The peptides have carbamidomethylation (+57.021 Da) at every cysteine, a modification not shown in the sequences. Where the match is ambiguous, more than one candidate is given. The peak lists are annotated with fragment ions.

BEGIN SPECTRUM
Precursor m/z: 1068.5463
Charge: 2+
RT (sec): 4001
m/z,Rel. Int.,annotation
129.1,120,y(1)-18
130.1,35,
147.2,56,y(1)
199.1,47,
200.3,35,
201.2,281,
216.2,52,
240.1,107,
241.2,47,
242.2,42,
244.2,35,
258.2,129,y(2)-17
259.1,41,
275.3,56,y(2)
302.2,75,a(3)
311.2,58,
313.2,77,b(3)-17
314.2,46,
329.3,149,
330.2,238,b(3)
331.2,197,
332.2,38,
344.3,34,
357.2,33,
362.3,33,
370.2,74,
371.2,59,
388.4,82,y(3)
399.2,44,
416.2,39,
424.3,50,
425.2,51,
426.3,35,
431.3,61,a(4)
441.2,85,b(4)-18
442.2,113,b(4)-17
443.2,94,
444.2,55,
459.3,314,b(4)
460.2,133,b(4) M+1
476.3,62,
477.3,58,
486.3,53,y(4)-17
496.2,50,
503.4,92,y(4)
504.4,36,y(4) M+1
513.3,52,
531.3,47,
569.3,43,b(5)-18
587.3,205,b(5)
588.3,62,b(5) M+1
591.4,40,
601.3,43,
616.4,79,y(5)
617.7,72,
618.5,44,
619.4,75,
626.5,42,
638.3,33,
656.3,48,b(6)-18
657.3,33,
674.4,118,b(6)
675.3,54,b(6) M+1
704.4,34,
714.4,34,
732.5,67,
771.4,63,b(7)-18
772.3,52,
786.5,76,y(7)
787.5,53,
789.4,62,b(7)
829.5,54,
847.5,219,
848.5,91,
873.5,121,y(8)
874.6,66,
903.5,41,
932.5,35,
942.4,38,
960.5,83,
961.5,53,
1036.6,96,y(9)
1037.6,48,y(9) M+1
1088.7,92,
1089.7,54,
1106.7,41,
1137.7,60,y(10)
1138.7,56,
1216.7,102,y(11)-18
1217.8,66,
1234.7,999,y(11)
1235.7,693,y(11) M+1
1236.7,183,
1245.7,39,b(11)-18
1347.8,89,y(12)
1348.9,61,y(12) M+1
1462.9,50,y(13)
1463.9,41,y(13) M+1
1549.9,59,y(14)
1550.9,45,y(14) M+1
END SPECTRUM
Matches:
1) [-17.0265]-QFAEQSDIPTYSGLLDLKK (prob. 99%)
Modified residues: cyclisation to pyroglutamate on the N-terminus
Monoisotopic mass: 2135.0787 Da
From protein: Glycosyl hydrolase family 13 catalytic domain-containing protein (A0A913XXK1)
Species: Exaiptasia diaphana
Neutral mass: 2135.078 Da
Residues the ladder does not order: Q1-A3, G13-L14

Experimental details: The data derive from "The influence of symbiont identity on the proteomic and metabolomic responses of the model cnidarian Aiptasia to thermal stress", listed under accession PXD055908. Sample from Exaiptasia diaphana. The sample: material: host tissue fraction (symbionts removed). Digestion enzyme: trypsin. MS instrument: Orbitrap Fusion Lumos | fragmentation: HCD. MS2 resolution: low (0.5 m/z tolerance).